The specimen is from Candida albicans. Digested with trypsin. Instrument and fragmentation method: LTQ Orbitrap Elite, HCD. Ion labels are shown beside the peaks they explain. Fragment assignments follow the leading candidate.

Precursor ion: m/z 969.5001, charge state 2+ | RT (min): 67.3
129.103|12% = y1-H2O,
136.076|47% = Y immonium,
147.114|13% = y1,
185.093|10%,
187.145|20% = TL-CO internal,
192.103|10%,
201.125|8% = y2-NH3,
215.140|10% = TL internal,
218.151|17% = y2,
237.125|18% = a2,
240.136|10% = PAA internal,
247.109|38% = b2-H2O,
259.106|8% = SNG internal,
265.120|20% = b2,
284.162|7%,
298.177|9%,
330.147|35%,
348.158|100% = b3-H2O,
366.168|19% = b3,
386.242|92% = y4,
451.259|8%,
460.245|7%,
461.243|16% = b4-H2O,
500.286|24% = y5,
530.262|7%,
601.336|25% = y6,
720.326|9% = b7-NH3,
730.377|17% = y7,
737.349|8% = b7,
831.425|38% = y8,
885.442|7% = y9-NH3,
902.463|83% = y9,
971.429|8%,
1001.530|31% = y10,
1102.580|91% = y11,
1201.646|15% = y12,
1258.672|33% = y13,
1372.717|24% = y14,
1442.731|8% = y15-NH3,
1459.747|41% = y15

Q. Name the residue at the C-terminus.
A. K, lysine.

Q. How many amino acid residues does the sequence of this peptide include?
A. Length: 19 residues.

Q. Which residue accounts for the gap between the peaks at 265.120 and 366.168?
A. Difference 101.048, in line with threonine (T) (residue mass 101.048).

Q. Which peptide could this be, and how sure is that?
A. YTTLSNGVTVATETNPAAK - 99%

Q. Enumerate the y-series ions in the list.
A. y1, y2, y4, y5, y6, y7, y8, y9, y10, y11, y12, y13, y14 and y15.